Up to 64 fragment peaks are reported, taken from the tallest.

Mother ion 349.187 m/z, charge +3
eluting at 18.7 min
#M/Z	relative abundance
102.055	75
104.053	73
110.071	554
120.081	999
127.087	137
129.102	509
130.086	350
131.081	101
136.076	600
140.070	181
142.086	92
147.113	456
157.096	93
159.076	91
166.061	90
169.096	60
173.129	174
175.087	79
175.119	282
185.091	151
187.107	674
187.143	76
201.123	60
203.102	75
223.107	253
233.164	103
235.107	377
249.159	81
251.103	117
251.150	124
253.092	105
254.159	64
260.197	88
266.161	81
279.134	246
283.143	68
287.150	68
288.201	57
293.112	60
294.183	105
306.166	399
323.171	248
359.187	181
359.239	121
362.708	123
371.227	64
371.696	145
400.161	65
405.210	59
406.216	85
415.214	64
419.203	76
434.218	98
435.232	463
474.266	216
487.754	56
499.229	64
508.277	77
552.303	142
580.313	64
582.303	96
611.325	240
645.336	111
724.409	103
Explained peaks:
ion	m/z
y1	175.12
y3	359.24
y4	474.27
y5	611.33
y5++	306.17
y6	724.41
y6++	362.71
y8++	487.75
b2	159.08
a2	131.08
imm. H	110.07
imm. Y	136.08
ID: ASYLHDLAR
Match probability: 99%
Modifications: none
Molecular formula: C46H72N14O14
Backbone bonds with an ion: 7 of 8
Measured neutral mass: 1044.539 Da
Residues whose order the peaks leave open: L7-A8

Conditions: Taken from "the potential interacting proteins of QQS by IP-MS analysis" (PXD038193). The specimen is from Arabidopsis thaliana. The sample: material: anthers; time: flower stage 12-15; genotype: wild type; extract: anti-FLAG immunoprecipitation. The peptides result from digestion with trypsin. The mass spectrometer used was LTQ, with HCD as the fragmentation method.